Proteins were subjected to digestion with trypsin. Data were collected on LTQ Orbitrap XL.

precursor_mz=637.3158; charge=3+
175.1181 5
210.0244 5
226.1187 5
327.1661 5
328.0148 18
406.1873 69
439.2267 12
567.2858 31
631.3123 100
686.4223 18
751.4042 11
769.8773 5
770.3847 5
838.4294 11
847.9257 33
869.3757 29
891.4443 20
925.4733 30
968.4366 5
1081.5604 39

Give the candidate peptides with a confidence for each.
1. QSGVGREN(deam)GVSSLAQYTR - 90%

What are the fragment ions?
y1 (175.1181) | y3 (439.2267) | y4 (567.2858) | y6 (751.4042) | y7 (838.4294) | y8 (925.4733) | y10 (1081.5604) | y14 2+ (769.8773) | y16 2+ (847.9257) | y17 2+ (891.4443) | b8-H2O 2+ (406.1873) | b9-NH3 (869.3757) | b10-NH3 (968.4366) | parent-H2O 3+ (631.3123) | y14 2+ 13C (770.3847)